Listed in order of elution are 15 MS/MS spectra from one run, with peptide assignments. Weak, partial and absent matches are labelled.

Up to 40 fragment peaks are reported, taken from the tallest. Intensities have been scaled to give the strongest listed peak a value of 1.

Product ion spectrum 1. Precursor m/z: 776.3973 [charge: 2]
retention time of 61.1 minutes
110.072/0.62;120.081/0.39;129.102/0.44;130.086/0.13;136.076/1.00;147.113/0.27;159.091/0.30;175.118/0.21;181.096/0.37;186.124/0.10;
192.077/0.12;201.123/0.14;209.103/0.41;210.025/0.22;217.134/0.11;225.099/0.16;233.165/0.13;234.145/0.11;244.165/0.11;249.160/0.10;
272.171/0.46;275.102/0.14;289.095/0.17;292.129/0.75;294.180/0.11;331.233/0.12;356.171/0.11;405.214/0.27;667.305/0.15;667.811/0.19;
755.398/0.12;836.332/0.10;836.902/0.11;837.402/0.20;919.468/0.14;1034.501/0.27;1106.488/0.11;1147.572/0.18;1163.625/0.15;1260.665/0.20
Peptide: YQLIN[+0.9840]SDSEAVLAK
Estimated probability: 0.90
Annotation: 129.102 = y1-H2O, 130.086 = y1-NH3, 136.076 = immonium Y, 147.113 = y1, 201.123 = y2-NH3, 275.102 = b2-NH3, 292.129 = b2, 331.233 = y3, 405.214 = b3, 919.468 = y9, 1034.501 = y10, 1147.572 = y11, 1260.665 = y12

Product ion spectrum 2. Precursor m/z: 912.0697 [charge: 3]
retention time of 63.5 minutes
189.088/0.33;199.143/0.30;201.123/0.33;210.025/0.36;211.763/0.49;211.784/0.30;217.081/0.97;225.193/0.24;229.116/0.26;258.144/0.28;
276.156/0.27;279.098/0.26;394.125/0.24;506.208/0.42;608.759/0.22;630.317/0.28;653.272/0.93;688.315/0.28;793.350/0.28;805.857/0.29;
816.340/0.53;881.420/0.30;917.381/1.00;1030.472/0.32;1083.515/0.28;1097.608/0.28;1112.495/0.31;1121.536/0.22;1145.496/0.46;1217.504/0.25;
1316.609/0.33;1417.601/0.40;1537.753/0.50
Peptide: TDYDLTQHQN[+0.9840]VSGQDLTYFDDEK via the M+1 peak
Estimated probability: 0.35
Other candidates: TDYDLTQHQNVSGQDLTYFDDEK via the M+2 peak (0.35); TDYDLTQ[+0.9840]HQNVSGQDLTYFDDEK via the M+1 peak (0.10); TDYDLTQHQ[+0.9840]NVSGQDLTYFDDEK via the M+1 peak (0.10)
Annotation (best match): 189.088 = a2, 201.123 = DL-CO internal, 217.081 = b2, 229.116 = DL internal, 258.144 = y2-H2O, 276.156 = y2, 279.098 = DY internal, 394.125 = DYD internal, 506.208 = y4, 653.272 = y5, 816.340 = y6, 917.381 = y7, 1030.472 = y8, 1145.496 = y9, 1217.504 = b10, 1417.601 = y12

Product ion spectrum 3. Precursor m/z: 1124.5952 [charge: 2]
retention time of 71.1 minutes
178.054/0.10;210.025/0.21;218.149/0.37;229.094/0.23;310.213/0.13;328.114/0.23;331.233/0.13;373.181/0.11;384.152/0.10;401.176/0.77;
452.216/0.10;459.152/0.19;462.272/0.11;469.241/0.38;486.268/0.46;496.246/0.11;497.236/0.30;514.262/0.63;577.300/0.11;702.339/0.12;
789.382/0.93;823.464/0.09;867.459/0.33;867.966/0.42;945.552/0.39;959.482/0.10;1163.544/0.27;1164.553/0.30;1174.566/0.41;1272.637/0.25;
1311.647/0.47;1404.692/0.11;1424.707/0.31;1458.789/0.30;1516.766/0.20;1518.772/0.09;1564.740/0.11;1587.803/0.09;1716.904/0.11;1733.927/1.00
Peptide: ATNNIPLVLHGGTGIPDDMIAK via the M+1 peak
Estimated probability: 0.99
Annotation: 218.149 = y2, 229.094 = NN internal, 310.213 = PLV internal, 328.114 = PDD internal, 331.233 = y3, 373.181 = a4, 384.152 = b4-NH3, 401.176 = b4, 459.152 = PDDM internal, 462.272 = y4, 486.268 = a5, 496.246 = b5-H2O, 497.236 = b5-NH3, 514.262 = b5, 577.300 = y5, 789.382 = y7, 823.464 = b8, 867.459 = y17(2+), 867.966 = y17(2+) M+1, 959.482 = y9, 1174.566 = y12, 1311.647 = y13, 1424.707 = y14, 1458.789 = b15, 1716.904 = y17-NH3, 1733.927 = y17

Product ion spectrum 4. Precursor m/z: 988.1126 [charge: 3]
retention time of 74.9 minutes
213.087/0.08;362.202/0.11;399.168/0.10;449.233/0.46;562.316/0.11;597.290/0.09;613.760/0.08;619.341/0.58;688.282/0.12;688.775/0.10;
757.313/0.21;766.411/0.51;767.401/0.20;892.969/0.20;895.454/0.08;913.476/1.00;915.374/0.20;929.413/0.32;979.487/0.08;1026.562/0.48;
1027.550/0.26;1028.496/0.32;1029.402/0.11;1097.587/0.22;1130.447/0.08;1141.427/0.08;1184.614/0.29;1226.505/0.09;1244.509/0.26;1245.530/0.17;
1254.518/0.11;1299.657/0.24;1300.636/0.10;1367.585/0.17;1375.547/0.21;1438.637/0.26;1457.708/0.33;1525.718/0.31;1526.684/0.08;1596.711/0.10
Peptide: GIASMHC[+57.0215]SANTNMEGTDSAIFFGLSGTGK via the M+1 peak
Estimated probability: 0.99
Annotation: 362.202 = y4, 449.233 = y5, 562.316 = y6, 597.290 = b6, 613.760 = b12-H2O(2+), 619.341 = y7, 688.282 = b13(2+), 757.313 = b7, 766.411 = y8, 895.454 = y9-H2O, 913.476 = y9, 915.374 = b9, 1026.562 = y10, 1097.587 = y11, 1184.614 = y12, 1226.505 = b12-H2O, 1244.509 = b12, 1299.657 = y13, 1375.547 = b13, 1457.708 = y15

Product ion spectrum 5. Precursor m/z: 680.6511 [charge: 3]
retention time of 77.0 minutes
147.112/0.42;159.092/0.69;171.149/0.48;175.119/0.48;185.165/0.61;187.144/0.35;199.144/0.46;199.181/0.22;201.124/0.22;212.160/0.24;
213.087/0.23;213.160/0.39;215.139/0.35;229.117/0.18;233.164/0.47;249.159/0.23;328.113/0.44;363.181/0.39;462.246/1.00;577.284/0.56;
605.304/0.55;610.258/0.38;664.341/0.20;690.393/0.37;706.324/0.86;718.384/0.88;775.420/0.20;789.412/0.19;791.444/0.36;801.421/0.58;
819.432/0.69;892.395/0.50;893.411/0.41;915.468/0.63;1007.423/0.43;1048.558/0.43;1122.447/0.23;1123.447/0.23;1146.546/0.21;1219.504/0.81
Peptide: GRDYLLTPDDWEDVGMR via the M+2 peak
Estimated probability: 0.99
Annotation: 159.092 = immonium W, 175.119 = y1, 187.144 = LT-CO internal, 213.087 = PD internal, 215.139 = LT internal, 328.113 = PDD internal, 363.181 = y3, 462.246 = y4, 577.284 = y5, 605.304 = b5, 610.258 = y10(2+), 690.393 = a6, 706.324 = y6, 718.384 = b6, 791.444 = a7, 801.421 = b7-H2O, 819.432 = b7, 892.395 = y7, 1007.423 = y8, 1122.447 = y9, 1123.447 = y9 M+1, 1146.546 = b10, 1219.504 = y10

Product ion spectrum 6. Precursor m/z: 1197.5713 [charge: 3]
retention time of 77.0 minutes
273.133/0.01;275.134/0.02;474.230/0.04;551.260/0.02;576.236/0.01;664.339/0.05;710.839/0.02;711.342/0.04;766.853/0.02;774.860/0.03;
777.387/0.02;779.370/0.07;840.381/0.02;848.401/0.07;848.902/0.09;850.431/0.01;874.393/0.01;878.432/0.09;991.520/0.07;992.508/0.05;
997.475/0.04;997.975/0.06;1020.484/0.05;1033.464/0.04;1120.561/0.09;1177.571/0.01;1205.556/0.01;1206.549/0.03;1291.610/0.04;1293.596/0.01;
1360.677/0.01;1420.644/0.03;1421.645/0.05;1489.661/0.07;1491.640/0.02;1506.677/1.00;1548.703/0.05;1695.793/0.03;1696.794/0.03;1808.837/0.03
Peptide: unassigned

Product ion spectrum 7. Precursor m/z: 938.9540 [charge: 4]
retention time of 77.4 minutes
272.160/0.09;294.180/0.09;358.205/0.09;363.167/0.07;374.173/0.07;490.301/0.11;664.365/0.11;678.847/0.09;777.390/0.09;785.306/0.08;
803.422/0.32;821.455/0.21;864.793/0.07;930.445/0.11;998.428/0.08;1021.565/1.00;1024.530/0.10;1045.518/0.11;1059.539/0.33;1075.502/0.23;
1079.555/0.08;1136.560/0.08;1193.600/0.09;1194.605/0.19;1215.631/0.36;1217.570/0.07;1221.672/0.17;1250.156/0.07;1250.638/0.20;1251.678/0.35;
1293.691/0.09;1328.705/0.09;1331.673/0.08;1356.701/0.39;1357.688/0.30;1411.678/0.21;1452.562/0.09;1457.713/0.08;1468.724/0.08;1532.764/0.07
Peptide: LMEEDPTLC[+57.0215]YINNAETHQQVIGGLGEQHLDVVK via the M+2 peak
Estimated probability: 0.65
Other candidates: LMEEDPTLC[+57.0215]YIN[+0.9840]NAETHQQVIGGLGEQHLDVVK via the M+1 peak (0.15); LMEEDPTLC[+57.0215]YINN[+0.9840]AETHQQVIGGLGEQHLDVVK via the M+1 peak (0.10)
Annotation (best match): 374.173 = b3, 821.455 = y7-NH3, 1024.530 = y9, 1079.555 = y20(2+), 1136.560 = y21(2+), 1193.600 = y22(2+), 1250.156 = y23(2+), 1251.678 = y12, 1331.673 = y24(2+), 1411.678 = y25(2+)

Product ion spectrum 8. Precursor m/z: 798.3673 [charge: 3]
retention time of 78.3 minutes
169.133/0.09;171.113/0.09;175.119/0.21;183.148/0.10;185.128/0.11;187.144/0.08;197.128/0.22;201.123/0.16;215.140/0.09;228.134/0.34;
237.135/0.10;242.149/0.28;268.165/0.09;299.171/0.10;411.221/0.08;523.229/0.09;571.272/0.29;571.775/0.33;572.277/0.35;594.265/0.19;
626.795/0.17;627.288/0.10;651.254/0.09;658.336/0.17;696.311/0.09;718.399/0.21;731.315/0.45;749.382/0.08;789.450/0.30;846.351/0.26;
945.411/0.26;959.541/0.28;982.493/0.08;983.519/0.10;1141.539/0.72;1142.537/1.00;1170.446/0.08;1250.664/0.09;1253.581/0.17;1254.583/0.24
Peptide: HIDC[+57.0215]GIAEC[+57.0215]NMMGIAAGLATTGK via the M+2 peak
Estimated probability: 0.75
Other candidates: another sequence or form (0.25)
Annotation: 651.254 = b11(2+), 696.311 = b6, 718.399 = y8, 789.450 = y9, 959.541 = y11, 1170.446 = b10

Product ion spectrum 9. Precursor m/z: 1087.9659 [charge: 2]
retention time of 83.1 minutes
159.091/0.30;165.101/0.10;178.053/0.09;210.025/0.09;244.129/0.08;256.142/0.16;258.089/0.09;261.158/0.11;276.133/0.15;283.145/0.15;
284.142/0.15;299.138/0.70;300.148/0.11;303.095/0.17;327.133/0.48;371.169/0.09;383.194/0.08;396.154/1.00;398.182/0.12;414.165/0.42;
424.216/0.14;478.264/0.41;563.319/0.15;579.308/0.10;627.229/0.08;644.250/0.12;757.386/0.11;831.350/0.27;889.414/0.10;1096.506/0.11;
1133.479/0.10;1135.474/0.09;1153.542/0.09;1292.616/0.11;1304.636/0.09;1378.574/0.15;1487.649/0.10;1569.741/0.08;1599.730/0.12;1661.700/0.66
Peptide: YYSVPWNMDC[+57.0215]TGLYYNK via the M+1 peak
Estimated probability: 0.99
Annotation: 159.091 = immonium W, 244.129 = y2-NH3, 261.158 = y2, 299.138 = a2, 327.133 = b2, 396.154 = b3-H2O, 398.182 = PWN internal, 414.165 = b3, 424.216 = y3, 644.250 = PWNMD internal, 757.386 = y6, 831.350 = y13(2+), 1133.479 = y9, 1378.574 = y11, 1661.700 = y13

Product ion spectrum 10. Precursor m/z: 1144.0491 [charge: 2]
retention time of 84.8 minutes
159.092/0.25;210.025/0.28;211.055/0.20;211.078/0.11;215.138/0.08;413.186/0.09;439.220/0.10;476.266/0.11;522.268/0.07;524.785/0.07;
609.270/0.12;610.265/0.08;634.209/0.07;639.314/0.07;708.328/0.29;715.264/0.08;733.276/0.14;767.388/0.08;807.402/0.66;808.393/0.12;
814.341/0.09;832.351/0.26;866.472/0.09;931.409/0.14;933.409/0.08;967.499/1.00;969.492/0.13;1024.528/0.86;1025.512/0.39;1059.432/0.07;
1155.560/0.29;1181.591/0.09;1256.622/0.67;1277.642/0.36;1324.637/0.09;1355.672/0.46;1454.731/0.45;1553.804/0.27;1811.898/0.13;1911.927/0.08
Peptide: DATGC[+57.0215]EVVVVTMGPPPAEGMLR via the M+1 peak
Estimated probability: 0.90
Annotation: 476.266 = y4, 634.209 = b6, 715.264 = b7-H2O, 733.276 = b7, 814.341 = b8-H2O, 832.351 = b8, 931.409 = b9, 967.499 = y9, 1024.528 = y10, 1155.560 = y11, 1256.622 = y12, 1355.672 = y13, 1454.731 = y14, 1553.804 = y15

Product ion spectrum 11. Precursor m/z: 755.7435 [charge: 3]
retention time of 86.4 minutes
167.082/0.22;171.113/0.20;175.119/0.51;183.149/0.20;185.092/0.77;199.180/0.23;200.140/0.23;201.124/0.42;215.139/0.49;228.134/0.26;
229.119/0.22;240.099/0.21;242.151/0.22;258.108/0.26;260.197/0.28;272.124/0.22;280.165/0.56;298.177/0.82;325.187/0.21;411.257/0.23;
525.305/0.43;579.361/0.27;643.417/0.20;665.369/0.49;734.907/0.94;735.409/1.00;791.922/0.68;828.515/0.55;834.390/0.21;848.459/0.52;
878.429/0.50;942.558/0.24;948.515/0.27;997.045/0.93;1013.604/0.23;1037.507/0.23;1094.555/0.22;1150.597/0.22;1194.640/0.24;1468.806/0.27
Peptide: DGVPSIINPDDKAGIEAALQLK via the M+1 peak
Estimated probability: 0.90
Annotation: 242.151 = AGI internal, 260.197 = y2, 272.124 = b3, 280.165 = PSI-H2O internal, 298.177 = PSI internal, 325.187 = INP internal, 411.257 = PSII internal, 525.305 = PSIIN internal, 643.417 = y6, 734.907 = y14(2+), 735.409 = y14(2+) M+1, 791.922 = y15(2+), 848.459 = y16(2+), 942.558 = y9, 948.515 = y18(2+), 997.045 = y19(2+), 1013.604 = y10, 1468.806 = y14

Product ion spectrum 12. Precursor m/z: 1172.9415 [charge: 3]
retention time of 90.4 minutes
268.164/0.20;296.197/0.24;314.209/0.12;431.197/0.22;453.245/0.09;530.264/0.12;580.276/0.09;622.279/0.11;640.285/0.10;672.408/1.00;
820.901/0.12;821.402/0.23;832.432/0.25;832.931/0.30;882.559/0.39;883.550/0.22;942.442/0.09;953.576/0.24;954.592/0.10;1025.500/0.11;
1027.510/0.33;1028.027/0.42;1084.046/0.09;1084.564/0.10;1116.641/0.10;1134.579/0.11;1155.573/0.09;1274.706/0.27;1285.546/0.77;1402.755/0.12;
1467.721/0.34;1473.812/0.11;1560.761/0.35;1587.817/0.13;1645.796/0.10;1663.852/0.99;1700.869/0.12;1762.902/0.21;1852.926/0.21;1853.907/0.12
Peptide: VITVDGDAC[+57.0215]EKPQNLIVPVGTSYEDVLNTAGLK via the M+1 peak
Estimated probability: 0.60
Other candidates: another sequence or form (0.40)
Annotation: 296.197 = b3-H2O, 314.209 = b3, 453.245 = PQNL internal, 820.901 = b15(2+), 821.402 = b15(2+) M+1, 832.432 = y16(2+), 832.931 = y16(2+) M+1, 1467.721 = y14, 1663.852 = y16, 1762.902 = y17, 1852.926 = b17

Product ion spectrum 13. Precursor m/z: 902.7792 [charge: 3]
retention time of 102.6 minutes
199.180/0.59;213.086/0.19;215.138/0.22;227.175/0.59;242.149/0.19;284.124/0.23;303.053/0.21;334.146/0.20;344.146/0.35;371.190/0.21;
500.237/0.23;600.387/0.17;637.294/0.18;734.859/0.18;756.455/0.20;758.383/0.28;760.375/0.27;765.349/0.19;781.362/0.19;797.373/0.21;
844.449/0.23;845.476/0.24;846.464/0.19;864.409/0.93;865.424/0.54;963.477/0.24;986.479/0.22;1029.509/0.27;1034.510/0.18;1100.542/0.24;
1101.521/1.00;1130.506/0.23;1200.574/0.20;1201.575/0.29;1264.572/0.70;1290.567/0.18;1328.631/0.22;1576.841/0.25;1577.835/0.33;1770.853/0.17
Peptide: HTTFGTILDDVQIDDAVVQEAFDR via the M+1 peak
Estimated probability: 0.90
Annotation: 637.294 = y5, 758.383 = b7, 765.349 = y6, 864.409 = y7, 963.477 = y8, 986.479 = b9, 1034.510 = y9, 1101.521 = b10, 1200.574 = b11, 1201.575 = b11 M+1, 1264.572 = y11, 1328.631 = b12

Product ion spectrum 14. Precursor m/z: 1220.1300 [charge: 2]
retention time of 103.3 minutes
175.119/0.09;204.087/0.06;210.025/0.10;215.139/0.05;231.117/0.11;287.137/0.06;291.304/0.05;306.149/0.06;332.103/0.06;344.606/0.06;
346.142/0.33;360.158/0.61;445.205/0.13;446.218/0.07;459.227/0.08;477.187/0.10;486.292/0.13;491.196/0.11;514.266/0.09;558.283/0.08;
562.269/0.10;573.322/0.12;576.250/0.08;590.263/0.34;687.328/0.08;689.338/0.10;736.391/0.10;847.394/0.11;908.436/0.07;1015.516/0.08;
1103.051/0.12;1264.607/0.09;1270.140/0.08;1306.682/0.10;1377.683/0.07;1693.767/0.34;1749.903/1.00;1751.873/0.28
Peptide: MLDMVVPGFAANETLLYSPELK via the M+1 peak
Estimated probability: 0.90
Annotation: 215.139 = TL internal, 231.117 = MV internal, 346.142 = DMV internal, 360.158 = b3, 459.227 = LDMV internal, 486.292 = y4, 491.196 = b4, 562.269 = a5, 573.322 = y5, 590.263 = b5, 689.338 = b6, 736.391 = y6, 1306.682 = y11, 1749.903 = y16

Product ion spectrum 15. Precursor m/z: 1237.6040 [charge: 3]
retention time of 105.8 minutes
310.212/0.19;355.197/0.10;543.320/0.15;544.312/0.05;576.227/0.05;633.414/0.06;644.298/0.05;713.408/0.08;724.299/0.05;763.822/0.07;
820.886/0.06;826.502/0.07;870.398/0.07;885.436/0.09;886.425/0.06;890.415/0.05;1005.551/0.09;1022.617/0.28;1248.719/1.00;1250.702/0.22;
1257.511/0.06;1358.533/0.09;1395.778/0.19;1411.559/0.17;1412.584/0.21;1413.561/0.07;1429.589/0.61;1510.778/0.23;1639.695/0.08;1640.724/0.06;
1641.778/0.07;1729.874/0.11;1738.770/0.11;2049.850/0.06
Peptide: DIHTGDTLC[+57.0215]DETAPIVLESMDFPEPVIGIAVEPK via the M+2 peak
Estimated probability: 0.90
Annotation: 310.212 = PIV internal, 355.197 = y3-H2O, 543.320 = y5, 713.408 = y7, 763.822 = b14(2+), 826.502 = y8, 1022.617 = y10, 1248.719 = y12, 1257.511 = b11, 1358.533 = b12, 1395.778 = y13, 1411.559 = b13-H2O, 1429.589 = b13, 1510.778 = y14, 1639.695 = b15, 1738.770 = b16

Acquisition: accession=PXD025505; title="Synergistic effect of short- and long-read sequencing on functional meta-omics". The study compares short-read, long-read and hybrid metagenomic assemblies for gene and protein prediction. For one human fecal sample from a healthy volunteer, metatranscriptomic and metaproteomic data were used to check the metagenome-based protein predictions. The single metaproteomic run is searched against the predicted protein databases. Proteins co-extracted from frozen feces (Qiagen AllPrep, APP buffer precipitation); 1 µg run into one SDS gel band, in-gel reduction, alkylation and trypsin digestion; nanoLC-MS/MS with a 120 min gradient on a Q Exactive HF, data-dependent top-10. Peptides were generated by digestion with trypsin. The measurements were made on Q Exactive HF.